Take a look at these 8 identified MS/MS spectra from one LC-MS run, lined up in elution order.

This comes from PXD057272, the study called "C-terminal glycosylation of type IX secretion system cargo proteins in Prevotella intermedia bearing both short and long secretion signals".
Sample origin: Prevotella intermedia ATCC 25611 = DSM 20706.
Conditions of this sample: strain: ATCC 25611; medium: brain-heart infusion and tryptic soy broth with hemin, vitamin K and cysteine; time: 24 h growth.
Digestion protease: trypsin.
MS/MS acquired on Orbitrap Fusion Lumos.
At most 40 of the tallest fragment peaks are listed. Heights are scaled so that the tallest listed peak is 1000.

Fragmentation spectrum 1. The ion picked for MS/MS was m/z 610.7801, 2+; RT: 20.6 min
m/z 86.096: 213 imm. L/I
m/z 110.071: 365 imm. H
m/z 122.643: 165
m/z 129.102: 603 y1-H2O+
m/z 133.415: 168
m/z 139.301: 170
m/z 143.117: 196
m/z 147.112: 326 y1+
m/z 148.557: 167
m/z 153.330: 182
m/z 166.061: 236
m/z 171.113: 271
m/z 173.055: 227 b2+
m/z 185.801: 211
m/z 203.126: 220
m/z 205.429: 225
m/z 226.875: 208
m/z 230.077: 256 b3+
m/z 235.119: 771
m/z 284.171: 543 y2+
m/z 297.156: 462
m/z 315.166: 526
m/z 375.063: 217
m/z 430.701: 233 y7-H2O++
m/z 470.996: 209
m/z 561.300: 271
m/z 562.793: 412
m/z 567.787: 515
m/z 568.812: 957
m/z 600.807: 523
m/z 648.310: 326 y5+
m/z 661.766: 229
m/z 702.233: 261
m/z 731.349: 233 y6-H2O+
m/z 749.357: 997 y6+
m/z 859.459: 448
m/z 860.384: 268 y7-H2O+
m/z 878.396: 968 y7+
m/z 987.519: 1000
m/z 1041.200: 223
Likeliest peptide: GDGLETNSYHK
Match probability: 0.99
Explained intensity: 37%
Neutral mass: 1219.546 Da

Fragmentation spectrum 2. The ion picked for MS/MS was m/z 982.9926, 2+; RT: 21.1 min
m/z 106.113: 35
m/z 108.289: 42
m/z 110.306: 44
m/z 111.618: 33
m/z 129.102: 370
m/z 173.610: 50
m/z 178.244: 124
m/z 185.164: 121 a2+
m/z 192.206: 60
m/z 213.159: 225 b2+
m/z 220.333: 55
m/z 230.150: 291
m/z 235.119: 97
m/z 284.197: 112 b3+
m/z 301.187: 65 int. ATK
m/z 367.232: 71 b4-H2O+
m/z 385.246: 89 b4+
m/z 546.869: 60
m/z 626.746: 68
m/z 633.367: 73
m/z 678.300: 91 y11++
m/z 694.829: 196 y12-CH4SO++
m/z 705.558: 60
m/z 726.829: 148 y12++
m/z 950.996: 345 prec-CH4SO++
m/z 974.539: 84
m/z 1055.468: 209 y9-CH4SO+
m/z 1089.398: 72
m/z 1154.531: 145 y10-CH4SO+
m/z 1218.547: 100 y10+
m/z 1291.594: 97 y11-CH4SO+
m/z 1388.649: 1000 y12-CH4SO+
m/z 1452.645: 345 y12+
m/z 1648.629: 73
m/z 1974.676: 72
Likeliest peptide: VLATKPHVC(cam)GHNM(ox)ETVR
Match probability: 0.90
Explained intensity: 66%
Protein: Lipoyl synthase (lipA, A0A2M8TQ23)
Neutral mass: 1963.971 Da

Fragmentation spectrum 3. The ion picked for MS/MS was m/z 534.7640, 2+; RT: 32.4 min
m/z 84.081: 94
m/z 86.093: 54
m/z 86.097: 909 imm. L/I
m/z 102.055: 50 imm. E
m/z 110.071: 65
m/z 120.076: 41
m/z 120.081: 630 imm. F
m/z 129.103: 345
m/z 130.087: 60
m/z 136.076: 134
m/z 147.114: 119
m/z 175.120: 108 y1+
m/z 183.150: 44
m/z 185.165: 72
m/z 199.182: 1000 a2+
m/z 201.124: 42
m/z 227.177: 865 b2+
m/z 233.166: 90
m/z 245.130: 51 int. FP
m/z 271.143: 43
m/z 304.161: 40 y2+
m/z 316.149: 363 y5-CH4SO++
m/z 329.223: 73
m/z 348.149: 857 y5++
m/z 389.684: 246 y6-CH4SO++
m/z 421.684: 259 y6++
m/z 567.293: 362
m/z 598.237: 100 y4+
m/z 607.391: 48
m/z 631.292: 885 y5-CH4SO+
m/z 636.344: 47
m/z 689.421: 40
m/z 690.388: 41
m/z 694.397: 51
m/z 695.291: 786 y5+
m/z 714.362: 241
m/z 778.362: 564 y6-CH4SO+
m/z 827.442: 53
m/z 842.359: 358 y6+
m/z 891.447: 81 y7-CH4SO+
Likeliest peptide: ILFPM(ox)M(ox)ER
Match probability: 0.99
Explained intensity: 79%
Neutral mass: 1067.513 Da

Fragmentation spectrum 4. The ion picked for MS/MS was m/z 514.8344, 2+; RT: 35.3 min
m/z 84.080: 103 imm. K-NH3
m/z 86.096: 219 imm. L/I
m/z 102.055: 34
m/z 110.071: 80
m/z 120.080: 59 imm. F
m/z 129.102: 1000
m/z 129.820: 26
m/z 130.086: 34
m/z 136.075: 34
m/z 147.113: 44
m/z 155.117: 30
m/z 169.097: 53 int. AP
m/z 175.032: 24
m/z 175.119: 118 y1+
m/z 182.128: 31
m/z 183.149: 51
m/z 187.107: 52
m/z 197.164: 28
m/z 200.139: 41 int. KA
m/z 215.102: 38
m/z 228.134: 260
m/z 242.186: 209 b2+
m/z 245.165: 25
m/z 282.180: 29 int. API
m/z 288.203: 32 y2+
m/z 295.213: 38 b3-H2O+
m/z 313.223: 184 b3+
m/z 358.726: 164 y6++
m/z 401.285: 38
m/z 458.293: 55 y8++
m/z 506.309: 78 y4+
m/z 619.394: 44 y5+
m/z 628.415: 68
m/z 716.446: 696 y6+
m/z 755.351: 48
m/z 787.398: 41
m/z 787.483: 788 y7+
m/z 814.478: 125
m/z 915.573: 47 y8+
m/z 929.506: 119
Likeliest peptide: IKAPIAFLR
Match probability: 0.99
Explained intensity: 57%
Neutral mass: 1027.654 Da
Probable second peptide in the scan: VDGENLLIR, charge 2, m/z 514.79; its peaks: b2+ 215.102, y3+ 401.285, y5+ 628.415, y7+ 814.478, y8+ 929.506

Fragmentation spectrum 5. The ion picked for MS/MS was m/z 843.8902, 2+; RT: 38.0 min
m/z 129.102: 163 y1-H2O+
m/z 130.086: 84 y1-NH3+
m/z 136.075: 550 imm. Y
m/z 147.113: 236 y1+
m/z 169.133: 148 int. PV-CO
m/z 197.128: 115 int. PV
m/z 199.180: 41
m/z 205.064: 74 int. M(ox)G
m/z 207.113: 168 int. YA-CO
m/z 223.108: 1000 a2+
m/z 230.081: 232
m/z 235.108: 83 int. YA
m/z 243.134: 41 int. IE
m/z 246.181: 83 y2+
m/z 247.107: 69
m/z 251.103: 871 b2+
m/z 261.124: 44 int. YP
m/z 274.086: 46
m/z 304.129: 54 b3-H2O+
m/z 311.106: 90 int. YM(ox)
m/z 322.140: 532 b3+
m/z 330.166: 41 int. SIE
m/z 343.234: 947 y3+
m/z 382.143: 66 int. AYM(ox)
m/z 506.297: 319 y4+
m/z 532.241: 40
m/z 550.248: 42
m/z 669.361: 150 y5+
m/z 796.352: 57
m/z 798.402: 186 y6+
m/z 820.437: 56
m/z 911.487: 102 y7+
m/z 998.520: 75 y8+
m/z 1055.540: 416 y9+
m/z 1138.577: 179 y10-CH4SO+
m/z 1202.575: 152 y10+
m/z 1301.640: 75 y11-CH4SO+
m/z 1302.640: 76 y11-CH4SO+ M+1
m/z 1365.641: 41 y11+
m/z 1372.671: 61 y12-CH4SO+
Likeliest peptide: SYAYM(ox)GSIEYYPVK
Match probability: 0.99
Explained intensity: 93%
Neutral mass: 1685.766 Da

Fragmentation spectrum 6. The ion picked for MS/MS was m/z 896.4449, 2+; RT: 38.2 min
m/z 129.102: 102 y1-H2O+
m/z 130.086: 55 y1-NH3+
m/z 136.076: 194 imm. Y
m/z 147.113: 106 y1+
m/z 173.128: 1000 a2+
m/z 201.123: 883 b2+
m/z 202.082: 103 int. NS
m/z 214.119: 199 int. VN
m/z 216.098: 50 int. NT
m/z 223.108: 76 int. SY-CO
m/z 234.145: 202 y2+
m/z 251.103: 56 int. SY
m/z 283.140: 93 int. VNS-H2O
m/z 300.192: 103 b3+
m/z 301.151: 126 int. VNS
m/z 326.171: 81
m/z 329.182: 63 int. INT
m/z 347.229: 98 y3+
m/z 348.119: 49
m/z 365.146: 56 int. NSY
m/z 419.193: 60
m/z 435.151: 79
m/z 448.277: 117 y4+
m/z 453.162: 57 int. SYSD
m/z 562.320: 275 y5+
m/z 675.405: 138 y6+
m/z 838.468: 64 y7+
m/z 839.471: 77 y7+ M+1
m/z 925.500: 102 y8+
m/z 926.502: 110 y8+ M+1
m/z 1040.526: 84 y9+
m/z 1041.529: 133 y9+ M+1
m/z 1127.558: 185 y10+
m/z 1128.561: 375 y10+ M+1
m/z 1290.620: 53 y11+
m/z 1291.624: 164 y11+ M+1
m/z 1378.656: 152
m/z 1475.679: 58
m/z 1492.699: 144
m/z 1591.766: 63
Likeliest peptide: TVVNSYSDSYINTLSK as its M+1 isotope
Match probability: 0.90
Explained intensity: 89%
Neutral mass: 1790.875 Da (M+1 peak)

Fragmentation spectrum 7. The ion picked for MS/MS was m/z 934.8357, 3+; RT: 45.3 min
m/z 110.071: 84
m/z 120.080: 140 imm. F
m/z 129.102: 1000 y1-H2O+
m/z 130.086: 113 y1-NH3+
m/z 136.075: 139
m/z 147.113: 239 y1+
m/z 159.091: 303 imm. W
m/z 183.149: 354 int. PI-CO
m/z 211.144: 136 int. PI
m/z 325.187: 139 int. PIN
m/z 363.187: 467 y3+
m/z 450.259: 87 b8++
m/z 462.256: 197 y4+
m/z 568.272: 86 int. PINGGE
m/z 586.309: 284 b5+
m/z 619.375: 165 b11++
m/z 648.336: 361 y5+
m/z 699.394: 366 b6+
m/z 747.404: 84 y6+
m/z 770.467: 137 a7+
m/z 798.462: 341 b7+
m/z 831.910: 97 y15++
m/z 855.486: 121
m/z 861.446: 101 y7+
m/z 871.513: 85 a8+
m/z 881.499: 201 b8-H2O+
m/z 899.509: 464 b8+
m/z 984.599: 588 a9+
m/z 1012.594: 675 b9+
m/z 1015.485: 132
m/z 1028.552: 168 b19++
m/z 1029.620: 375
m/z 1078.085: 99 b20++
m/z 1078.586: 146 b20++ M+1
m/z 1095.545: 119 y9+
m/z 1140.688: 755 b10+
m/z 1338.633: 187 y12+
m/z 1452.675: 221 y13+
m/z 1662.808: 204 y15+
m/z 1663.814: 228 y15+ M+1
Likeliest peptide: RFPNAIVTIKPINGGESFNVWVSEK
Match probability: 0.99
Explained intensity: 92%
Neutral mass: 2801.485 Da

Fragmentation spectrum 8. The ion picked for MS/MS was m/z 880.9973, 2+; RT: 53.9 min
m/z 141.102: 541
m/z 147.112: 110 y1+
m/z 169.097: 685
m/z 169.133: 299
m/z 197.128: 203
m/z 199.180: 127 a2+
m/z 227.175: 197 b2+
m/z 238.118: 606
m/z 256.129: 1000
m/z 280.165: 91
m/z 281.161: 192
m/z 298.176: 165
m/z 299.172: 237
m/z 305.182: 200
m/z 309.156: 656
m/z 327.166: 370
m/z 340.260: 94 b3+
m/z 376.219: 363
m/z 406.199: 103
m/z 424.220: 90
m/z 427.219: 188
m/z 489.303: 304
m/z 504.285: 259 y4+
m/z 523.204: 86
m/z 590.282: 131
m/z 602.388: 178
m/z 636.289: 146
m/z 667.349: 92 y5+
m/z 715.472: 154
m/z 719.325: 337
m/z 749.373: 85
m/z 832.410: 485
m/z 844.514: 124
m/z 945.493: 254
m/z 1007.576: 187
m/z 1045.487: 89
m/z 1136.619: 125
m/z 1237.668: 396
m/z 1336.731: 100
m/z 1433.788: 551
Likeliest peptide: LLLAVEDLVQYPM(ox)IK
Match probability: 0.90
Explained intensity: 8%
Neutral mass: 1759.980 Da